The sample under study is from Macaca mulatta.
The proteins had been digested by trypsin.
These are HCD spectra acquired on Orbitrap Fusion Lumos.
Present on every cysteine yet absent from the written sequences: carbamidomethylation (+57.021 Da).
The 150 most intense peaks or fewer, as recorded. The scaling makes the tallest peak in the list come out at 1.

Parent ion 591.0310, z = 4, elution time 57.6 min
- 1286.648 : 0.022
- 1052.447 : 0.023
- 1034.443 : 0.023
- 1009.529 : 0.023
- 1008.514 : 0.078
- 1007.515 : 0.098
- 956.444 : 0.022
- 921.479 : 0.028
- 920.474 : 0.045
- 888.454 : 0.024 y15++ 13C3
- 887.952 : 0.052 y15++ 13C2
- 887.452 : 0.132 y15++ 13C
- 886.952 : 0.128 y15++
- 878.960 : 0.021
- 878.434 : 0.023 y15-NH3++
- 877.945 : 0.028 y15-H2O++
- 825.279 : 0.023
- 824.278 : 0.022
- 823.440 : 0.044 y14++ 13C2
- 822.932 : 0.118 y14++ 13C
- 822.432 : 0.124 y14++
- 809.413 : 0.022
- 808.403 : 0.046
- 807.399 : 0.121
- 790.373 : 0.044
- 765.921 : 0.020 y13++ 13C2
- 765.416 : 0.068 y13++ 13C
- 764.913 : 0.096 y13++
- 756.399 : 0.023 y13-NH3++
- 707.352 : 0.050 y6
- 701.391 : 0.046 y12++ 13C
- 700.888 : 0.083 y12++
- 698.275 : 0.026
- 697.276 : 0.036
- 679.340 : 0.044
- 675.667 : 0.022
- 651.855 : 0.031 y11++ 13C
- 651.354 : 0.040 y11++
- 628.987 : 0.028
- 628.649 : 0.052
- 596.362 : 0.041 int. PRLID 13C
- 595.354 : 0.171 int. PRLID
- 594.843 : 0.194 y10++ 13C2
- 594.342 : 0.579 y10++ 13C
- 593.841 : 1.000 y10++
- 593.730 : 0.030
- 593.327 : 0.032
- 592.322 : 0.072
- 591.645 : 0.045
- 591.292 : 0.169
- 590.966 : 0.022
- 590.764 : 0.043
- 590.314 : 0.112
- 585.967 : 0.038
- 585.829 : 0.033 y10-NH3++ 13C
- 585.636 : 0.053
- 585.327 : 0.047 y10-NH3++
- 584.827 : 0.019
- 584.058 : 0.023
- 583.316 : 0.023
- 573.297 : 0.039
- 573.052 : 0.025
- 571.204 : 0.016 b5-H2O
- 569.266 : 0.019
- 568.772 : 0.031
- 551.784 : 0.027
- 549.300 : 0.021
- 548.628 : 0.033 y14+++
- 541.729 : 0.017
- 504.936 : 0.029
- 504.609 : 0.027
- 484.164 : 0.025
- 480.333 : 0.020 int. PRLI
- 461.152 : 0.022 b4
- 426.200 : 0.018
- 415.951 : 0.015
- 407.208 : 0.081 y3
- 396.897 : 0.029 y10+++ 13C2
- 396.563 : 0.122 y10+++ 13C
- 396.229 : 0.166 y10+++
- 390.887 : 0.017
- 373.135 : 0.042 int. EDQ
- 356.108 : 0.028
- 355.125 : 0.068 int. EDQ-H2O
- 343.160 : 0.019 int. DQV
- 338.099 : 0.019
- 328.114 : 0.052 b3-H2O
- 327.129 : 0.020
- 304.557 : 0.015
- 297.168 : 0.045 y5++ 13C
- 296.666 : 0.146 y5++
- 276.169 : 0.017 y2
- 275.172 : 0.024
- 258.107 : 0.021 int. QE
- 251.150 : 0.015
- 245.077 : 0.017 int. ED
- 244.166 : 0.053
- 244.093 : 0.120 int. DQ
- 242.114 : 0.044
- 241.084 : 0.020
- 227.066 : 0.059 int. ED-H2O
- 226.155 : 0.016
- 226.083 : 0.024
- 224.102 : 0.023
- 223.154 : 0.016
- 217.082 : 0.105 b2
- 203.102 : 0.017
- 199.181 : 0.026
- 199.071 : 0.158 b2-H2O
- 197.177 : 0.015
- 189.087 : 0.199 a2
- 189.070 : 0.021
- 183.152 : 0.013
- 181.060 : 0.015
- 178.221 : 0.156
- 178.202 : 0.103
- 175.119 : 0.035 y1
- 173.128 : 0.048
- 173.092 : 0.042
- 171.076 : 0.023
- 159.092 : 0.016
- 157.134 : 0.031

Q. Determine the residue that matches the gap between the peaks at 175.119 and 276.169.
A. The interval measures 101.050 and matches threonine (T), residue mass 101.048.

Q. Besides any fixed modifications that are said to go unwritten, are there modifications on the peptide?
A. No modification to report.

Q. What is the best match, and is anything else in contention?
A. DTEDQEDQVDPRLIDGKMTR
Conf.: 99%